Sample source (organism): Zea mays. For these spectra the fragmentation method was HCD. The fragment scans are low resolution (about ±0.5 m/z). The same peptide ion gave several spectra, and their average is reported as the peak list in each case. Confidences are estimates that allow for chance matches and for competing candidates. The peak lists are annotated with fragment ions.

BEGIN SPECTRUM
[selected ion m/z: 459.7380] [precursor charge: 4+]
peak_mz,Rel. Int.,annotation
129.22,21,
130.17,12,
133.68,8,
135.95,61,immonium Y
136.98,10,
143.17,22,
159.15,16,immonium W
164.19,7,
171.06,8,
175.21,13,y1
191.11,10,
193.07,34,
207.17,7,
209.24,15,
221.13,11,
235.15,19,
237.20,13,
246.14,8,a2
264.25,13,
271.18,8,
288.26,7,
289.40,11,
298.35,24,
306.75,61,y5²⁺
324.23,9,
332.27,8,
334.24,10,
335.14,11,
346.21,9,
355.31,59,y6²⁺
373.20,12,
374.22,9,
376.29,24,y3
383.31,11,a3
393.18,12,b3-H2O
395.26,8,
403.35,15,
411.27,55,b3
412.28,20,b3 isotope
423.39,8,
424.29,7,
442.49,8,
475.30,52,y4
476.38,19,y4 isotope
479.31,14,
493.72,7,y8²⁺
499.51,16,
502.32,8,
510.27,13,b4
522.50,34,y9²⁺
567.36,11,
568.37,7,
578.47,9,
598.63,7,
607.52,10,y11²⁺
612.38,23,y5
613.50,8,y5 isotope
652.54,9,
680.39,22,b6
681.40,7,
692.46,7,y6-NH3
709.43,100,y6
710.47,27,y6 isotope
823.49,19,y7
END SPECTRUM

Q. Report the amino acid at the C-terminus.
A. Arginine, symbol R.

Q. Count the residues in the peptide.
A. It has 16 residues.

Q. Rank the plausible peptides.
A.
#1 SWHVLGLGYNPHVNSR: confident, 99%

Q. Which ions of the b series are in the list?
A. b3, b4 and b6.